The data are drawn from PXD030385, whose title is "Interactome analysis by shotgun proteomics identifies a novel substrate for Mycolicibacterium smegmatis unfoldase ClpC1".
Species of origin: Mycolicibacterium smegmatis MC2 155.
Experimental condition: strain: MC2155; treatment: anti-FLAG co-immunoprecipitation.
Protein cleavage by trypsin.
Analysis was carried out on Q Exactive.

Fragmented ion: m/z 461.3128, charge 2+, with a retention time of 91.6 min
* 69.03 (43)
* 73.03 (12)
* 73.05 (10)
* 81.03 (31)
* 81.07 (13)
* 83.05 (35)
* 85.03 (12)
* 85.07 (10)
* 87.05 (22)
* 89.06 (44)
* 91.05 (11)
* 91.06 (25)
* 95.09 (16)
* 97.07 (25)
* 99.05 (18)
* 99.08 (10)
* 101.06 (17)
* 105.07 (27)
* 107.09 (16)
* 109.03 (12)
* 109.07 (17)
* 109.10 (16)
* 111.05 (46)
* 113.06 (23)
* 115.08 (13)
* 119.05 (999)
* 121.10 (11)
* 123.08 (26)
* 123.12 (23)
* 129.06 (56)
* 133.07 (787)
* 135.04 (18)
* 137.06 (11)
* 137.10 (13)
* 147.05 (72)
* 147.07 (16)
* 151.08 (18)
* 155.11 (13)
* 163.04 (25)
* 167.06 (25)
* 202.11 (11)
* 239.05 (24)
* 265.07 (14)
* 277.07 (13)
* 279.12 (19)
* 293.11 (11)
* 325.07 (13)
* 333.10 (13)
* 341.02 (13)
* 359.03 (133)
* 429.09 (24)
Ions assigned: none made
Match: unassigned